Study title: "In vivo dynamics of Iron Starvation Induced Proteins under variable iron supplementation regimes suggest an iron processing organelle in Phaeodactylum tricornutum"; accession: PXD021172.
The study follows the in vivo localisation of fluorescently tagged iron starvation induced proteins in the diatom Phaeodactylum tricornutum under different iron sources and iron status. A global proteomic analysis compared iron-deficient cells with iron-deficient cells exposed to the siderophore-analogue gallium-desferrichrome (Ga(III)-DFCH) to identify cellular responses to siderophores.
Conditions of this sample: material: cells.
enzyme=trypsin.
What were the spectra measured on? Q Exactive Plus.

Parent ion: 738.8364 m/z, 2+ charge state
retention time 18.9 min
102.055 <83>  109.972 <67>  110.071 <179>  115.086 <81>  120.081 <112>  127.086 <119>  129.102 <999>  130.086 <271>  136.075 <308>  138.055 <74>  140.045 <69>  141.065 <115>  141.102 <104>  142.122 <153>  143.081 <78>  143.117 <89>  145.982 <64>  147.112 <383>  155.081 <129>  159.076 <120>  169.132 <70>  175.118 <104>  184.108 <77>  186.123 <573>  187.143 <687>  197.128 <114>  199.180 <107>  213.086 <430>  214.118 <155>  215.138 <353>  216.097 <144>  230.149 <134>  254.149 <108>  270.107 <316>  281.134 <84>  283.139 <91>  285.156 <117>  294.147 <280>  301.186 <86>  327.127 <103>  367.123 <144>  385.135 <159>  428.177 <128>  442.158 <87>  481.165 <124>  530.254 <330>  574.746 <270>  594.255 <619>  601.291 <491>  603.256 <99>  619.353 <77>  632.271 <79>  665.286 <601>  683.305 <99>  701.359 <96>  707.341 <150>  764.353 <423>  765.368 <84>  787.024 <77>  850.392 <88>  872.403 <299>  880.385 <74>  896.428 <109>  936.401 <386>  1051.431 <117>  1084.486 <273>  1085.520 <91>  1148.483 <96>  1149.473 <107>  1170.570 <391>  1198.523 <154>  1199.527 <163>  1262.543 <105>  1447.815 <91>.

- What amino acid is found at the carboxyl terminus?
  K (lysine).

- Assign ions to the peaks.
  129.102 [y1-18], 187.143 [a2], 594.255 [y5], 665.286 [y6], 601.291 [y6-64], 764.353 [y7], 936.401 [y9], 147.112 [y1], 215.138 [b2], 530.254 [y5-64], 270.107 [int(GPD)], 872.403 [y9-64], 294.147 [y2], 1084.486 [y11-64], 130.086 [y1-17], 574.746 [y11(2+)], 1199.527 [y13-64 isotope], 385.135 [int(PDGD)], 1198.523 [y13-64], 216.097 [int(TGG)], 230.149 [y2-64], 1051.431 [y10], 197.128 [b2-18], 254.149 [b3-18], 327.127 [int(GGPD)], 603.256 [y12(2+)], 1148.483 [y11], 102.055 [immonium E]

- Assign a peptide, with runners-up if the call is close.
  ITGGPDGDVAGNEM[Oxidation]K (confident, 99%)

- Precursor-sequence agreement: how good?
  The calculated m/z is 738.8354, so the error is +1.4 ppm.

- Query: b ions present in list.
  b2.

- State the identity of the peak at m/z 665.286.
  The peak at m/z 665.286 belongs to y6, i.e. the last 6 residues (AGNEMK), charge 1+.

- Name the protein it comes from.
  Glutamate/phenylalanine/leucine/valine/L-tryptophan dehydrogenase C-terminal domain-containing protein (PHATRDRAFT_45239, B7FWY4), residues 741 to 755.